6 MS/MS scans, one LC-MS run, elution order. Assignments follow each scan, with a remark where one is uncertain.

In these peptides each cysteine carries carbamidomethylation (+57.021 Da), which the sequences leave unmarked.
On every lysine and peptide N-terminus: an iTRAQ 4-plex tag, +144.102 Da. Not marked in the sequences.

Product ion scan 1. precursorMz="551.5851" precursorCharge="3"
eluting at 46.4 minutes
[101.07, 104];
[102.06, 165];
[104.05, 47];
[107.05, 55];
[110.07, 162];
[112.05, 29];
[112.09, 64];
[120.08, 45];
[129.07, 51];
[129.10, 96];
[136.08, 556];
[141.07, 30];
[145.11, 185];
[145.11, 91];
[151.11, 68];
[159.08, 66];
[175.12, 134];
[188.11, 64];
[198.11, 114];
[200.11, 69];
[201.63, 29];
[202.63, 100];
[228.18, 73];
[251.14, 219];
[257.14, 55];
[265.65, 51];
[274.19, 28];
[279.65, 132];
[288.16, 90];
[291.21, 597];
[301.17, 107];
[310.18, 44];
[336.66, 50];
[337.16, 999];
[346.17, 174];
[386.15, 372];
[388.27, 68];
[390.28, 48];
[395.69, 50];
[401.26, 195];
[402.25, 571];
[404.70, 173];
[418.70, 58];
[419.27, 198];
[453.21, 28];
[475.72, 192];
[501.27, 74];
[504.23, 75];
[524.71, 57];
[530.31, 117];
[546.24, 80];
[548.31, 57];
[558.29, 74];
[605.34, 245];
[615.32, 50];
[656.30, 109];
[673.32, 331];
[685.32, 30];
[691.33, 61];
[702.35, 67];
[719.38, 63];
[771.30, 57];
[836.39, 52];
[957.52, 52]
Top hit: RMS(ph)GDYNGEQK
Confidence in the match: near certain, 99%
Alternative assignments: none close
Theoretical neutral mass: 1651.7269 Da | Mass error: +4.0 ppm | Explained intensity: 71% | Measured neutral mass: 1651.733 Da
Assigned peaks: {"101.07": "imm Q", "102.06": "imm E", "104.05": "imm M", "112.09": "imm R-NH3", "136.08": "imm Y", "145.11": "whole tag", "151.11": "b1^2+", "201.63": "y2-NH3^2+", "251.14": "b3-H3PO4^2+", "265.65": "y3-H2O^2+", "274.19": "y1-NH3", "279.65": "b4-H3PO4^2+", "291.21": "y1", "337.16": "b5-H3PO4^2+", "386.15": "b5^2+", "401.26": "y2-H2O", "402.25": "y2-NH3", "418.70": "b6-H3PO4^2+", "419.27": "y2", "475.72": "b7-H3PO4^2+", "501.27": "b3-H3PO4", "504.23": "b8-H3PO4^2+", "524.71": "b7^2+", "530.31": "y3-H2O", "548.31": "y3", "558.29": "b4-H3PO4", "605.34": "y4", "673.32": "b5-H3PO4", "702.35": "y5-NH3", "719.38": "y5", "771.30": "b5", "836.39": "b6-H3PO4"}

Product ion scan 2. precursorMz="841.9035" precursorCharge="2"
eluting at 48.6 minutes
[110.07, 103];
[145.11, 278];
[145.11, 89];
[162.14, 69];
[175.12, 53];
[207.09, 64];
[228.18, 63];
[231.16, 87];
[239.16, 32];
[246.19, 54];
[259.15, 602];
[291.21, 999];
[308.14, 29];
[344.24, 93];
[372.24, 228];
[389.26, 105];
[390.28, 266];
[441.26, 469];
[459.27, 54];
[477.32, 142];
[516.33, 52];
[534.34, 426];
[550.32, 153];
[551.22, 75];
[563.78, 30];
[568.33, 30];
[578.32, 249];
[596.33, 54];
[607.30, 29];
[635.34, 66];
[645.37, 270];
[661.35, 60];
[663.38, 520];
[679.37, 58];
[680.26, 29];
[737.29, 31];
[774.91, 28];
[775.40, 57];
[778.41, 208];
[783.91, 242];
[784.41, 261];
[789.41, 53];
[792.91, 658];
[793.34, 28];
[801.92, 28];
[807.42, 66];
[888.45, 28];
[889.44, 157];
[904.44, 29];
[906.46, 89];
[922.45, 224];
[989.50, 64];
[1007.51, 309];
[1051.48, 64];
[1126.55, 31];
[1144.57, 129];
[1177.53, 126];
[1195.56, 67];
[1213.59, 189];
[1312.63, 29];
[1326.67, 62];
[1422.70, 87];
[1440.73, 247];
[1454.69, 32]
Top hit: NLS(ph)HTQDEGSVK
Confidence in the match: toss-up, 55%
Alternative assignments: NLSHT(ph)QDEGSVK (toss-up, 40%)
The fragments leave the site open.
Measured neutral mass: 1681.792 Da
Assigned peaks under the best match: {"110.07": "imm H", "145.11": "whole tag", "231.16": "a1", "259.15": "b1", "291.21": "y1", "344.24": "a2", "372.24": "b2", "390.28": "y2", "441.26": "b3-H3PO4", "477.32": "y3", "516.33": "y4-H2O", "534.34": "y4", "563.78": "y9-H2O^2+", "578.32": "b4-H3PO4", "607.30": "y10-H3PO4^2+", "645.37": "y5-H2O", "663.38": "y5", "679.37": "b5-H3PO4", "778.41": "y6", "792.91": "p-H3PO4^2+", "807.42": "b6-H3PO4", "888.45": "y7-H2O", "889.44": "y7-NH3", "906.46": "y7", "922.45": "b7-H3PO4", "989.50": "y8-H2O", "1007.51": "y8", "1051.48": "b8-H3PO4", "1126.55": "y9-H2O", "1144.57": "y9", "1213.59": "y10-H3PO4", "1326.67": "y11-H3PO4"}

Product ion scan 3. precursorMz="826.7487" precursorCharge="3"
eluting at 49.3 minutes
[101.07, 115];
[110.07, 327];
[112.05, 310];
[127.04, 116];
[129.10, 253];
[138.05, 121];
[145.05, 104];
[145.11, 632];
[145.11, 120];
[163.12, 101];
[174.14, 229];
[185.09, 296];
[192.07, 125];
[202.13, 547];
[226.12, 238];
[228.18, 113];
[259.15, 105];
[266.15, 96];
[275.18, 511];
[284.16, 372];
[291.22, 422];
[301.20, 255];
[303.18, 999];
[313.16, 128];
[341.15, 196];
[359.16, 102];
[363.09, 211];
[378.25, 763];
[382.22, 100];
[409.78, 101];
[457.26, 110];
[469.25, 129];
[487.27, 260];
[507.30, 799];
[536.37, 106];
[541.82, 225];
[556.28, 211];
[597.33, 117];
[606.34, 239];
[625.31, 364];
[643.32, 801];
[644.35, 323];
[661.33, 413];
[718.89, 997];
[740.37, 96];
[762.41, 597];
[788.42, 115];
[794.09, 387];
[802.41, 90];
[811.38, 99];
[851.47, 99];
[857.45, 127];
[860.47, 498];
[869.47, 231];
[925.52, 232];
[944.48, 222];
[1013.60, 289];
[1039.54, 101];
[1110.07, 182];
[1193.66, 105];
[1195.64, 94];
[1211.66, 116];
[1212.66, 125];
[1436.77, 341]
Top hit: GTPSSSPVSPQES(ph)PKHESK
Confidence in the match: near certain, 99%
Alternative assignments: none close
Theoretical neutral mass: 2477.2165 Da | Mass error: +3.1 ppm | Explained intensity: 75% | Measured neutral mass: 2477.224 Da
Assigned peaks: {"101.07": "imm Q", "110.07": "imm H", "145.11": "whole tag", "174.14": "a1", "185.09": "PS internal", "202.13": "b1", "226.12": "PQ internal", "266.15": "SPV-H2O internal", "275.18": "a2", "284.16": "SPV internal", "291.22": "y1", "303.18": "b2", "359.16": "PSSS internal", "378.25": "y2", "382.22": "b3-H2O", "469.25": "b4-H2O", "487.27": "b4", "507.30": "y6^2+", "541.82": "y7-H3PO4^2+", "556.28": "b5-H2O", "606.34": "y8-H3PO4^2+", "643.32": "b6-H2O", "644.35": "y4", "661.33": "b6", "718.89": "y10-H3PO4^2+", "740.37": "b7-H2O", "762.41": "y11-H3PO4^2+", "794.09": "p-H3PO4^3+", "857.45": "b8", "860.47": "y13-H3PO4^2+", "944.48": "b9", "1013.60": "y6", "1039.54": "y17-H3PO4^2+", "1211.66": "y8-H3PO4", "1212.66": "y8-H3PO4 isotope", "1436.77": "y10-H3PO4"}

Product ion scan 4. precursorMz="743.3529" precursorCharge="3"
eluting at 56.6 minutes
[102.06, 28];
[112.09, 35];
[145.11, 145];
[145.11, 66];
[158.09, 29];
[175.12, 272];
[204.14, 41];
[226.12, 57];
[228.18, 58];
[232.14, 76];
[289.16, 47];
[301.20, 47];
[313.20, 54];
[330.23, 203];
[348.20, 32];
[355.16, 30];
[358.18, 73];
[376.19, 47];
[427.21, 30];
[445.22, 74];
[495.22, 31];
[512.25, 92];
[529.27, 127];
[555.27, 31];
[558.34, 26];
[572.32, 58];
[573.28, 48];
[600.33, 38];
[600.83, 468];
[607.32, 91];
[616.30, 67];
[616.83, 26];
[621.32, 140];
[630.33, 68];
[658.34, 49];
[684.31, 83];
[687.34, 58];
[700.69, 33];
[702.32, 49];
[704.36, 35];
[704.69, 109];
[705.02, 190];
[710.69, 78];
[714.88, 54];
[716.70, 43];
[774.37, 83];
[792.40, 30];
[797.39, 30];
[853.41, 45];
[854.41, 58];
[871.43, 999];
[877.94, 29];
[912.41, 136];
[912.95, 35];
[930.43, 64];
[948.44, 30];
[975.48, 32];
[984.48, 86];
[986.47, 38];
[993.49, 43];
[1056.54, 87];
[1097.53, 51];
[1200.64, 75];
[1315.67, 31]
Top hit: SGSS(ph)QELDGKPSASPQER
Confidence in the match: very likely, 95%
Alternative assignments: none close
Theoretical neutral mass: 2227.0362 Da | Mass error: +0.3 ppm | Explained intensity: 68% | Measured neutral mass: 2227.037 Da
Assigned peaks: {"102.06": "imm E", "112.09": "imm R-NH3", "145.11": "whole tag", "158.09": "y1-NH3", "175.12": "y1", "204.14": "a1", "226.12": "PQ internal", "232.14": "b1", "289.16": "b2", "330.23": "GK internal", "348.20": "a3", "355.16": "PQE internal", "358.18": "b3-H2O", "376.19": "b3", "445.22": "b4-H3PO4", "512.25": "y4-NH3", "529.27": "y4", "558.34": "LDGK internal", "572.32": "y9^2+", "573.28": "b5-H3PO4", "600.83": "y10^2+", "630.33": "b10-H3PO4^2+", "658.34": "y11^2+", "687.34": "y6", "702.32": "b6-H3PO4", "710.69": "p-H3PO4^3+", "714.88": "y12^2+", "774.37": "y7", "853.41": "y8-H2O", "854.41": "y8-NH3", "871.43": "y8", "877.94": "y15-H3PO4^2+", "930.43": "b8-H3PO4", "1200.64": "y10", "1315.67": "y11"}

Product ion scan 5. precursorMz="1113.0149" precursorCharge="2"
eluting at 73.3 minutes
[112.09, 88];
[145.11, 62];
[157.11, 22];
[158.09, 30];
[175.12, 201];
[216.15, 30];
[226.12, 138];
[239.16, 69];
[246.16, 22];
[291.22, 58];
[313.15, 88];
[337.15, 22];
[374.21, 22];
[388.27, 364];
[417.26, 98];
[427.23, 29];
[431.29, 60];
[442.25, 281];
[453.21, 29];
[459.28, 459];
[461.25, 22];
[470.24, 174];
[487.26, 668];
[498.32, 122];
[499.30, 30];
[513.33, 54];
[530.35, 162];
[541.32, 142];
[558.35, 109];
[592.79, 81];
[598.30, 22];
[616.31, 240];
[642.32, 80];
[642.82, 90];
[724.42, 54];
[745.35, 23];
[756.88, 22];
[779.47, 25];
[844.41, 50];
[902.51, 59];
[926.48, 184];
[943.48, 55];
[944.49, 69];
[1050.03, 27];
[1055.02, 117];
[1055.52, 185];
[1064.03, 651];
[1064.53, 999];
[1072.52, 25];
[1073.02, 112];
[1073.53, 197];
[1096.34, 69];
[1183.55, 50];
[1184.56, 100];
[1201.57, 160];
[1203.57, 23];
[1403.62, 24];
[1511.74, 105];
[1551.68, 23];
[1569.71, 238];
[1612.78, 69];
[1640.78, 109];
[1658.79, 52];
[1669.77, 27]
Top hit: ASRVPS(ph)SDEEVVEEPQSR
Confidence in the match: very likely, 95%
Alternative assignments: none close
Theoretical neutral mass: 2224.0131 Da | Mass error: +1.0 ppm | Explained intensity: 77% | Measured neutral mass: 2224.015 Da
Assigned peaks: {"112.09": "imm R-NH3", "145.11": "whole tag", "157.11": "y1-H2O", "158.09": "y1-NH3", "175.12": "y1", "216.15": "b1", "226.12": "PQ internal", "313.15": "PQS internal", "431.29": "a3", "442.25": "b3-NH3", "459.28": "b3", "470.24": "y4-NH3", "487.26": "y4", "530.35": "a4", "541.32": "b4-NH3", "558.35": "b4", "592.79": "b10-H3PO4^2+", "598.30": "y5-H2O", "616.31": "y5", "642.32": "b11-H3PO4^2+", "642.82": "b11-H3PO4^2+ isotope", "724.42": "b6-H3PO4", "745.35": "y6", "844.41": "y7", "926.48": "b8-H3PO4", "943.48": "y8", "1055.52": "b9-H3PO4", "1064.03": "p-H3PO4^2+", "1064.53": "p-H3PO4^2+ isotope", "1072.52": "y9", "1183.55": "y10-H2O", "1184.56": "b10-H3PO4", "1201.57": "y10", "1403.62": "y12", "1511.74": "b13-H3PO4", "1569.71": "y14-H3PO4", "1640.78": "b14-H3PO4"}

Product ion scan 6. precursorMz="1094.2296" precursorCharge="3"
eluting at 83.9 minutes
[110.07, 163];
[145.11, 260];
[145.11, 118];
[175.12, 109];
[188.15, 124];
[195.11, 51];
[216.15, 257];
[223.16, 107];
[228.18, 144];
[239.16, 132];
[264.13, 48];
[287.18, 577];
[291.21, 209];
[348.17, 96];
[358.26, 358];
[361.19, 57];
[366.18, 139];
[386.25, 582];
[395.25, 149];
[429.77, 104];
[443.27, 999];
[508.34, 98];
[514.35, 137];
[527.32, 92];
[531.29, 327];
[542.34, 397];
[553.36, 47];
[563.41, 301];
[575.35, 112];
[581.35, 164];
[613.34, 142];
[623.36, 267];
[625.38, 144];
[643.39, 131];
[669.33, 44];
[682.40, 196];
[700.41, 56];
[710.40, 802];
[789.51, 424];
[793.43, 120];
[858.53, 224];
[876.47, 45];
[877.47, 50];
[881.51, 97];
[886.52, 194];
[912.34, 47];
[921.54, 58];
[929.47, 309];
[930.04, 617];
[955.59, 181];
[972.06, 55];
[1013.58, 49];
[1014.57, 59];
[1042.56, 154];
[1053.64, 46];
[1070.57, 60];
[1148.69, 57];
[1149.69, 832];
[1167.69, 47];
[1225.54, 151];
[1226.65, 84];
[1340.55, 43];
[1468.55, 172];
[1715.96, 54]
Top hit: AAVGVTGNDITT(ph)PPNKEPPPS(ph)PEKK
Confidence in the match: very likely, 85%
Alternative assignments: AAVGVTGNDIT(ph)TPPNKEPPPS(ph)PEKK (long shot, 15%)
The fragments leave the site open.
Theoretical neutral mass: 3279.6640 Da | Mass error: +0.9 ppm | Explained intensity: 74% | Measured neutral mass: 3279.667 Da
Assigned peaks under the best match: {"145.11": "whole tag", "188.15": "a1", "195.11": "PP internal", "216.15": "b1", "287.18": "b2", "291.21": "y1", "358.26": "a3", "386.25": "b3", "395.25": "y4^2+", "429.77": "y5-H3PO4^2+", "443.27": "b4", "514.35": "a5", "542.34": "b5", "563.41": "y2", "575.35": "y8-H3PO4^2+", "581.35": "PPNK internal", "613.34": "PNKE internal", "625.38": "b6-H2O", "643.39": "b6", "682.40": "b7-H2O", "700.41": "b7", "710.40": "PPNKE internal", "789.51": "y4", "858.53": "y5-H3PO4", "881.51": "y12-H3PO4^2+", "929.47": "b9", "930.04": "y13-H3PO4^2+", "955.59": "y6-H3PO4", "1014.57": "a10", "1042.56": "b10", "1149.69": "y8-H3PO4", "1226.65": "b12-H3PO4"}

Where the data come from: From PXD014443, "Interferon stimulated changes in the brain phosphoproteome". The sample material stems from Mus musculus. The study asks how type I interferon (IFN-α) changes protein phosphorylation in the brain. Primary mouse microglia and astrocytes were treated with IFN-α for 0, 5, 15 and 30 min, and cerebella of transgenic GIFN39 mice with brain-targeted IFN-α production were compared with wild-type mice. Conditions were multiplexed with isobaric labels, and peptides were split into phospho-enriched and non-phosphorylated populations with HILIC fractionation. Enzyme: trypsin. Mass spectrometer: Q Exactive.